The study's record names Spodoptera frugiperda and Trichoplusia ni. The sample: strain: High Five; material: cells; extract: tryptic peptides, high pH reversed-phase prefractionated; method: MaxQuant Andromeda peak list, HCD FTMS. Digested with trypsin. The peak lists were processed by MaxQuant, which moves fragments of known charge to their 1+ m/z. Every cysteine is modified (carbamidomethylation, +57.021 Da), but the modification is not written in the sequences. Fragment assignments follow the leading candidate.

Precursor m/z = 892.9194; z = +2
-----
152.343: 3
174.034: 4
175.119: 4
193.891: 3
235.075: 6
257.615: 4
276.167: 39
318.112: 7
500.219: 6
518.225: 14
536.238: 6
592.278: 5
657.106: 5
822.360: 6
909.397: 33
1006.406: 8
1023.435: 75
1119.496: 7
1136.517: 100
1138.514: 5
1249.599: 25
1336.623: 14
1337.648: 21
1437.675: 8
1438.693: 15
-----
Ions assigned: y10 1136.517, y9 1023.435, y2 276.167, y8 909.397, y11 1249.599, b5-H2O 518.225, y12 1336.623, y13 1437.675, y9-NH3 1006.406, y10-NH3 1119.496, y7 822.360, SM(ox) internal 235.075, b5 536.238, y5 592.278, y1 175.119
Candidate: ISM(ox)TSILNSTENSDTR
Conf.: firm
Formula: C70H121N21O31S | Mass error: -0.9 ppm | Matched intensity: 83% | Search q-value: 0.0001 | Source protein: Hyccin (LOC113508009, A0A7E5X2Z2) | Measured neutral mass: 1783.824 Da | Order taken from the database: I1-M3, T10-E11, N12-D14